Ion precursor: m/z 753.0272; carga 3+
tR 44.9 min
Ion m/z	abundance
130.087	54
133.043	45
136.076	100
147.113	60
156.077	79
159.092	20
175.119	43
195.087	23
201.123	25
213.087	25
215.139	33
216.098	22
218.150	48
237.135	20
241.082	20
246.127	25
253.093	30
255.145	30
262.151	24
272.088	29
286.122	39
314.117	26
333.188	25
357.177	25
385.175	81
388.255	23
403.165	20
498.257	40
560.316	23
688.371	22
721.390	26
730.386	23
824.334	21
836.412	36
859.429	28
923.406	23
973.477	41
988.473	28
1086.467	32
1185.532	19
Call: C[Pyro-carbamidomethyl]GISQGHTVYVVHDGFEGLAK, probability 70%; or another sequence or form, probability 30%
Marked peaks:
130.087 y1-17
136.076 Y immonium
147.113 y1
195.087 GH internal
201.123 y2-17
216.098 SQ internal
218.150 y2
237.135 VH internal
253.093 HD internal
286.122 a3
314.117 b3
388.255 y4
721.390 y7
824.334 b8
836.412 y8
923.406 b9
973.477 y9
1086.467 b10
1185.532 b11

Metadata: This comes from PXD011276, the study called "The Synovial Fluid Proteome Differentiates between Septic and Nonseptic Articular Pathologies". Species: Equus caballus. Synovial fluid treated with hyaluronidase, low-abundance proteins enriched with ProteoMiner beads, on-bead trypsin digestion with RapiGest; nano-LC C18 2 h gradient, Q Exactive HF positive DDA top12 HCD; Progenesis QI label-free quantification. Conditions of this sample: material: synovial fluid; health: healthy; collection: post mortem, abattoir; extract: ProteoMiner low-abundance protein enrichment, on-bead tryptic digest. Digestion of the proteins employed trypsin.